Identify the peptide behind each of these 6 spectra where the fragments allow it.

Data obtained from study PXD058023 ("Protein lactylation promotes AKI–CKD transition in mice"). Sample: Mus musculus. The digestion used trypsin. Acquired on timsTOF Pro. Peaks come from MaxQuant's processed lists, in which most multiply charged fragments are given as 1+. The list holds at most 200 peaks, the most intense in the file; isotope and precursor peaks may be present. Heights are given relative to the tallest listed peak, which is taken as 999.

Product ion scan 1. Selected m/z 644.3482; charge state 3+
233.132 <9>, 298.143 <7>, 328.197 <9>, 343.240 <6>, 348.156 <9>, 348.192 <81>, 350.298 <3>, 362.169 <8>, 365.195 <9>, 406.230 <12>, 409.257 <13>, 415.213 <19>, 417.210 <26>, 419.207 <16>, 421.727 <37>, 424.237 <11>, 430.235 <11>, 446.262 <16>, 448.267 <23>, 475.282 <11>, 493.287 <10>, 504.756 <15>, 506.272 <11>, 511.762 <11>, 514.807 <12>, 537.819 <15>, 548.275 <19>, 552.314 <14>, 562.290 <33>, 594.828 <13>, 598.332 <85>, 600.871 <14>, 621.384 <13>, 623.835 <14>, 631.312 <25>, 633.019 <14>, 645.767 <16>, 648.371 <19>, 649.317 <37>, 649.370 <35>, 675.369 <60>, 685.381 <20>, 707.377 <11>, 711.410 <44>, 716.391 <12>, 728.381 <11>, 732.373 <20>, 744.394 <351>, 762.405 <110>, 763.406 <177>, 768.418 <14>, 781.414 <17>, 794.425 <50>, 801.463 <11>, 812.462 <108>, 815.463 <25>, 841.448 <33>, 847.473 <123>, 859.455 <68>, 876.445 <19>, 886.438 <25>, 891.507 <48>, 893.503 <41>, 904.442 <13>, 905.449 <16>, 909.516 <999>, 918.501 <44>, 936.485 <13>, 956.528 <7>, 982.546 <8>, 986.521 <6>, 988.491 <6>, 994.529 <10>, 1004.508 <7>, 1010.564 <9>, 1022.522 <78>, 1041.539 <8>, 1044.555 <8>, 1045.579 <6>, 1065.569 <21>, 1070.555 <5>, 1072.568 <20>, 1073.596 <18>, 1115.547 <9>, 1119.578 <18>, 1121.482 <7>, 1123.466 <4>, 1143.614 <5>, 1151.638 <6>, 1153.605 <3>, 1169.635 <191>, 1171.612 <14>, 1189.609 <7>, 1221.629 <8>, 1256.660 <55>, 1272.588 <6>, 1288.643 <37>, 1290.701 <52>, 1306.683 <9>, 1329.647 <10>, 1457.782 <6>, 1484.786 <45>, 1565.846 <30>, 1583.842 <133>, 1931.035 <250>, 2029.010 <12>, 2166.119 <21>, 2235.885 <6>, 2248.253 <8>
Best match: no confident match

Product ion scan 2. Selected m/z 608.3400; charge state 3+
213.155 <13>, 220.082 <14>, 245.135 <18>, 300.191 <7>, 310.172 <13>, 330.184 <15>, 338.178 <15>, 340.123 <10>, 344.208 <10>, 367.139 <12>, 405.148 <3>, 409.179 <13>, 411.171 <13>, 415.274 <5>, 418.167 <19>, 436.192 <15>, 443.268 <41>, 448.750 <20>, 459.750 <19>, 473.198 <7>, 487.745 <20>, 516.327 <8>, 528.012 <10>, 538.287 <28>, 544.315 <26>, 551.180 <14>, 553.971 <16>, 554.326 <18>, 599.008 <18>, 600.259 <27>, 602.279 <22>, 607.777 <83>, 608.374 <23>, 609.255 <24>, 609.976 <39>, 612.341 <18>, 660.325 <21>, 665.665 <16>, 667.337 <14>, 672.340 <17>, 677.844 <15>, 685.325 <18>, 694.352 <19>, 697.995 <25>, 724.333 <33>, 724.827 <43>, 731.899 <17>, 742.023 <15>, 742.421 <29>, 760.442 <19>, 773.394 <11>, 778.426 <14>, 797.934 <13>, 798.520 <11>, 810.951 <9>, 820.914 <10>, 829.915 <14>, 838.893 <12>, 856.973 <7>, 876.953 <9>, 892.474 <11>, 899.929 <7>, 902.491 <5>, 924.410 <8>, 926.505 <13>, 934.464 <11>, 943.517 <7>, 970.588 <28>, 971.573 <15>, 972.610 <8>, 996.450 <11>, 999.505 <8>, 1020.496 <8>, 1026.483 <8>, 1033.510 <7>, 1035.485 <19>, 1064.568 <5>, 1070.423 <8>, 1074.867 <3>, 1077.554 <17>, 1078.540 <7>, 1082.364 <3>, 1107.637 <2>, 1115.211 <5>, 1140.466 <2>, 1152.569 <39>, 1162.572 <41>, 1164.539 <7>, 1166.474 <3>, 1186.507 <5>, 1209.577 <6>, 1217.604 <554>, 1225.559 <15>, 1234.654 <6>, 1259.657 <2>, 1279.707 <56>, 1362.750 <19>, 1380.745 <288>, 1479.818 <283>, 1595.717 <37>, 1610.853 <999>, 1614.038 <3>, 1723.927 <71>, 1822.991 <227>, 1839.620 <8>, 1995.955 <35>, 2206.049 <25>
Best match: VIMVTGDHPITAK[+58.0055]AIAK (prob. 0.60); or VIMVTGDHPITAKAIAK[+58.0055] (prob. 0.05); or something unlisted (prob. 0.35)
Same sequence; the site is what is uncertain.
What each peak is, assuming the first:
b2	213.16
a4	415.27
b4	443.27
b5	544.32
y10++	554.33
y14-NH3++	731.90
y7	760.44
y9	970.59
y10	1107.64
y12	1279.71
y13-H2O	1362.75
y13	1380.75
y14	1479.82
y15	1610.85
y16	1723.93

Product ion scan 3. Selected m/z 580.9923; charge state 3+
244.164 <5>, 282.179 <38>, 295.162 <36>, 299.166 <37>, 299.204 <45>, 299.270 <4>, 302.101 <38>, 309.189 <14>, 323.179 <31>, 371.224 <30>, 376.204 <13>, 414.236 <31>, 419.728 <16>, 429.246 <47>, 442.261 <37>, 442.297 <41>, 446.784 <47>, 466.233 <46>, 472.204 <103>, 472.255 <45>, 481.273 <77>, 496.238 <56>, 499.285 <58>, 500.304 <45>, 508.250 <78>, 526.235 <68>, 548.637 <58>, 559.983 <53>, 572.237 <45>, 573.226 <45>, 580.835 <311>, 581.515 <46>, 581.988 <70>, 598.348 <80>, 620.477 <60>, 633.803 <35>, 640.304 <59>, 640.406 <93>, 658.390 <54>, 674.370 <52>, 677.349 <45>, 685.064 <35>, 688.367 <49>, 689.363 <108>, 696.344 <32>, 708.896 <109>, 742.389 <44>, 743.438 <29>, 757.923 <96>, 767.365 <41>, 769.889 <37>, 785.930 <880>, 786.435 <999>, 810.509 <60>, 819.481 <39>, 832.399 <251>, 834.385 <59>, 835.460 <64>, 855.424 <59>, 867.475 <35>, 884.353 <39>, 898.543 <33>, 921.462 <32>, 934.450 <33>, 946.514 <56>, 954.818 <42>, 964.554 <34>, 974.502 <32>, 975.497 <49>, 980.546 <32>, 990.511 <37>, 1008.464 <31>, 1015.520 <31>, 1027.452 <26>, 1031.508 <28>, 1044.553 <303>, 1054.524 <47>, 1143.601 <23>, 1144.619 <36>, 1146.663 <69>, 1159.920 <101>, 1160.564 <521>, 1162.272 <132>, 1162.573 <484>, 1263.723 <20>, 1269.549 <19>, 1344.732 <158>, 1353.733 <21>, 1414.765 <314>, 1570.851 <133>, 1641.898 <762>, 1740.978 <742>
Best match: VAGVAK[+72.0211]VLVAQHDAYK (prob. 0.90)
Mods: lactylation on K6
Chemical formula: C79H129N21O23
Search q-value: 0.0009
Protein match: Electron transfer flavoprotein subunit alpha, mitochondrial (Etfa, Q99LC5)
Protein positions: 70-85
Taxon: Mus musculus
What each peak is:
b4-H2O	309.19
b9-NH3++	446.78
y8++	466.23
y4	496.24
b6	598.35
y14++	785.93
y14++ isotope	786.44
b8	810.51
y7	832.40
y9	1044.55
y10	1143.60
y12	1414.77
y14	1570.85
y15	1641.90

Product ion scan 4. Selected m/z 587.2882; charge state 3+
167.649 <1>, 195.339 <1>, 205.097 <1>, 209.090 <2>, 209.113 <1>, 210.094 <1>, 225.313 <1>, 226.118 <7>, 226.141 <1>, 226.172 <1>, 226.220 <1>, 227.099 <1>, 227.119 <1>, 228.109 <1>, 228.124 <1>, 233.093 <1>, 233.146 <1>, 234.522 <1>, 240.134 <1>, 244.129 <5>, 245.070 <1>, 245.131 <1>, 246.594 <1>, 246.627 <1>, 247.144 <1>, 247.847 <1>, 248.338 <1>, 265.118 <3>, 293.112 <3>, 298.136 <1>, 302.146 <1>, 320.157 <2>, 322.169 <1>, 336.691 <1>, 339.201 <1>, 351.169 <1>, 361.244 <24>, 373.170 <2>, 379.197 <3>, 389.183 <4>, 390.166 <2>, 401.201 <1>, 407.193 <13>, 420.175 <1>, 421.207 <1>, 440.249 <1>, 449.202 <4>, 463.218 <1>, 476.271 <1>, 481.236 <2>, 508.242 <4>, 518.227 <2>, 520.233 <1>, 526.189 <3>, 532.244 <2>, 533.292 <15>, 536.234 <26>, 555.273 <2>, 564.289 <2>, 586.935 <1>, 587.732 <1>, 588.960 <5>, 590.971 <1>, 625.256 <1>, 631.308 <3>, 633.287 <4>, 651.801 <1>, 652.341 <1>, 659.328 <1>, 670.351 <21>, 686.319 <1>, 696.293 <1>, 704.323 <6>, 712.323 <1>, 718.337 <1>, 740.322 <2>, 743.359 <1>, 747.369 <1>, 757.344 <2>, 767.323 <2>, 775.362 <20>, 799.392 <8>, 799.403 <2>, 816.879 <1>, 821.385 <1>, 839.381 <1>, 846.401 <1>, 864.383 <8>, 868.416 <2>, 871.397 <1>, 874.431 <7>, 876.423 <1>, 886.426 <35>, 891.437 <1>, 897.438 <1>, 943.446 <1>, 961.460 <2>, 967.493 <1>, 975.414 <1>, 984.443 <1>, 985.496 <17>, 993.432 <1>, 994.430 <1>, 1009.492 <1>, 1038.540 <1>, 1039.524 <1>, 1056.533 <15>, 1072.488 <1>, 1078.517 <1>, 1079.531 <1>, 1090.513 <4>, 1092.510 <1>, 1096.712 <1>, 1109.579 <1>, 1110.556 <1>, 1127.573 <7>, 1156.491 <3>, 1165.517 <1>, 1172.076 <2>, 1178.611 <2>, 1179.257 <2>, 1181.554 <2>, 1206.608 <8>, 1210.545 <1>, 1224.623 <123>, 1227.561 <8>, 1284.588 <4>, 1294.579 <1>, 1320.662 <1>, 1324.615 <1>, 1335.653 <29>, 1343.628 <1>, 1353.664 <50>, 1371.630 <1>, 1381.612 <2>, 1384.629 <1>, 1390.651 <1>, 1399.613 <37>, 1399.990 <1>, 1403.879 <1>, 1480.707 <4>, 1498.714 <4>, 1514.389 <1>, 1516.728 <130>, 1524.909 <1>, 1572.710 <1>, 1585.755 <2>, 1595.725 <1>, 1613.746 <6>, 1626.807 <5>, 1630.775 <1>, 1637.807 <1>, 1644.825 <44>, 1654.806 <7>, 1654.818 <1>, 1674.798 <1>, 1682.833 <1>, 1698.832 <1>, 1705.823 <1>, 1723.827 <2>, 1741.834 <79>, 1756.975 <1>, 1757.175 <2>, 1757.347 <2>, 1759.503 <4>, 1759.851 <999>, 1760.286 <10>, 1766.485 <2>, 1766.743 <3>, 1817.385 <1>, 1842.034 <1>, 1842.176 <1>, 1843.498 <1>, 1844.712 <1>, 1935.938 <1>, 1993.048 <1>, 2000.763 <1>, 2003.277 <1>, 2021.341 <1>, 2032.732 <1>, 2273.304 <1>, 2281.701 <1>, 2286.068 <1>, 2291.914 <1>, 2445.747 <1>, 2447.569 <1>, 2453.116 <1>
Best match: DKYEPAAVSEHGDK[+86.0368]K (prob. 0.90)
Mods: hydroxyisobutyrylation on K14
Chemical formula: C76H118N20O28
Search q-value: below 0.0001
Protein match: Sodium/potassium-transporting ATPase subunit alpha-1 (Atp1a1, Q8VDN2)
Protein positions: 8-22
Taxon: Mus musculus
What each peak is:
b2-H2O	226.12
int PAA	240.13
b2	244.13
b2 isotope	245.13
int PAAV	339.20
y2	361.24
a3	379.20
b3-H2O	389.18
b3-NH3	390.17
b3	407.19
int KYE	421.21
y3	476.27
b9++	481.24
a4	508.24
b4-H2O	518.23
y4	533.29
b4	536.23
y10++	564.29
b5	633.29
y5-H2O	652.34
y5	670.35
b6-H2O	686.32
b6	704.32
a7	747.37
b7-H2O	757.34
b7	775.36
y6	799.39
y7-H2O	868.42
b8	874.43
y7	886.43
b9-H2O	943.45
b9	961.46
y8-H2O	967.49
y8	985.50
y9	1056.53
b10-H2O	1072.49
b10	1090.51
y10	1127.57
y11-H2O	1206.61
b11-NH3	1210.55
y11	1224.62
b11	1227.56
b12	1284.59
y12-H2O	1335.65
y12	1353.66
b13-H2O	1381.61
b13	1399.61
y13-H2O	1498.71
y13	1516.73
a14	1585.76
b14-H2O	1595.73
b14	1613.75
y14-H2O	1626.81
y14	1644.83
p	1759.85

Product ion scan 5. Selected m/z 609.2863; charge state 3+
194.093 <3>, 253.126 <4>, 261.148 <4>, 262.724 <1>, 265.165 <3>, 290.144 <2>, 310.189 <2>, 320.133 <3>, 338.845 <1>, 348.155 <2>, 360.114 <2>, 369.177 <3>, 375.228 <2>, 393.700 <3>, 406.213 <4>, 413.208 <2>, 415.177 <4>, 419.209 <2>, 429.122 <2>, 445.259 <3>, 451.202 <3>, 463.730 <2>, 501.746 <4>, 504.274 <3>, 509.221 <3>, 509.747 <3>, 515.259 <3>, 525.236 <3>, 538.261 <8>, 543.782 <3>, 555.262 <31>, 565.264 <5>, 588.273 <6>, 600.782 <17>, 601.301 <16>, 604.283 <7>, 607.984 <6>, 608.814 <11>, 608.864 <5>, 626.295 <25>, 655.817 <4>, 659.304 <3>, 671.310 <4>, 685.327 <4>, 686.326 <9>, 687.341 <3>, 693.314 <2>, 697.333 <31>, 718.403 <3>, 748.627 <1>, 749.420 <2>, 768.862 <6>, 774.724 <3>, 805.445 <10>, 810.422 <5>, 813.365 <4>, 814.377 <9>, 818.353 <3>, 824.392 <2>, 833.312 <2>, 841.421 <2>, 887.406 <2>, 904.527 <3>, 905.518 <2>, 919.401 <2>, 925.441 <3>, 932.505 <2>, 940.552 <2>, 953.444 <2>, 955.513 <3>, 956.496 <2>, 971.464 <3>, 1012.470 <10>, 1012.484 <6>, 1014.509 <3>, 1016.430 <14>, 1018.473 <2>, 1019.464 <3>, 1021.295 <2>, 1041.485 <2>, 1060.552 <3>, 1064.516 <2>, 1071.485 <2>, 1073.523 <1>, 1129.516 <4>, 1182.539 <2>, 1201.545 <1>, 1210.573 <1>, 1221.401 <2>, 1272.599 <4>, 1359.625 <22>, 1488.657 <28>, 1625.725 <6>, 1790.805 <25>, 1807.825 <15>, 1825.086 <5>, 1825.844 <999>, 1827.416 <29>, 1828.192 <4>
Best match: K[+72.0211]HEAFESDLAAHQDR (prob. 0.40); or something unlisted (prob. 0.60)
What each peak is:
y2	290.14
a2	310.19
b7++	451.20
b4	538.26
y4	555.26
b9++	565.26
b10++	600.78
y5	626.30
y12-H2O++	671.31
b5	685.33
y6	697.33
b13++	768.86
y7	810.42
y14++	813.37
b6	814.38
y8	925.44
y9	1012.48
b8	1016.43
b9	1129.52
b10-H2O	1182.54
y12	1359.63
y13	1488.66
y14	1625.73
p	1825.84

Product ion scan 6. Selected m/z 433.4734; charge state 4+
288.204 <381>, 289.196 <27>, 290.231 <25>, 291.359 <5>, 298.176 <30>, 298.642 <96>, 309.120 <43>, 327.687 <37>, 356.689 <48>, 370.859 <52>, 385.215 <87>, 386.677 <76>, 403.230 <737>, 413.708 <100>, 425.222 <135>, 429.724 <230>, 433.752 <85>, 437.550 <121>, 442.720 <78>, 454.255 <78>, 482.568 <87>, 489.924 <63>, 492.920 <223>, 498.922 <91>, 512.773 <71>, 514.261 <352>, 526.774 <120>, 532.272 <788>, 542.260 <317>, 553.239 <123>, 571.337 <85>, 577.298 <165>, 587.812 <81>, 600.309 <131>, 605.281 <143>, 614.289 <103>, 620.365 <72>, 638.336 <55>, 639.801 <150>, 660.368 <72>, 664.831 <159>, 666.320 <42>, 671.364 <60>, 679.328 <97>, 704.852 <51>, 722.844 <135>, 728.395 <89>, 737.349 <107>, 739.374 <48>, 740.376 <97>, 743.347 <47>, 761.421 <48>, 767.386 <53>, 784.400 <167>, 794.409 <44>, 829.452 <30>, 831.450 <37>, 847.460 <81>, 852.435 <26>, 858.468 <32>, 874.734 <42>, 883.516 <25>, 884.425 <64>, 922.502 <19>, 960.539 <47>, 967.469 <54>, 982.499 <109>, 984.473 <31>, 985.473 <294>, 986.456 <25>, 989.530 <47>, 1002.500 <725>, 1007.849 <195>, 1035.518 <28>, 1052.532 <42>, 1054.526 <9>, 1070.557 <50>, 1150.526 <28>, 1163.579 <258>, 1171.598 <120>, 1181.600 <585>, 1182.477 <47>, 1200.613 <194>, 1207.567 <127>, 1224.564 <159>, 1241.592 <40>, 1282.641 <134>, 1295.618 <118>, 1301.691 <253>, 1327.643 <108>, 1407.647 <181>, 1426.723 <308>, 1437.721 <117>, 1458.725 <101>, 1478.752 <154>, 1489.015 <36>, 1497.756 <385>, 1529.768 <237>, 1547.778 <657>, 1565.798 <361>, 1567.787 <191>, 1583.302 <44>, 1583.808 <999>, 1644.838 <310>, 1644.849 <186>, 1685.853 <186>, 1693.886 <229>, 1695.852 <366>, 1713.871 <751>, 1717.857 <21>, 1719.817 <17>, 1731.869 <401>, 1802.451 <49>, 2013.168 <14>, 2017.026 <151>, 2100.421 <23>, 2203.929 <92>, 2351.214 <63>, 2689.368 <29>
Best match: FAGDKDHLTK[+86.0368]EDLR (prob. 0.90)
Mods: hydroxyisobutyrylation on K10
Chemical formula: C75H119N21O26
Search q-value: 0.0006
Protein match: Protein S100-A10 (S100a10, P08207)
Protein positions: 19-32
Taxon: Mus musculus
What each peak is:
y2	288.20
y3-H2O	385.22
y3	403.23
b8++	442.72
y4-H2O	514.26
y4	532.27
b10++	600.31
b11++	664.83
y5-H2O	728.40
y6-H2O	829.45
y6	847.46
b8	884.43
y7	960.54
b9-H2O	967.47
b9	985.47
b10-H2O	1181.60
y11-H2O	1437.72
y13-H2O	1565.80
y13	1583.81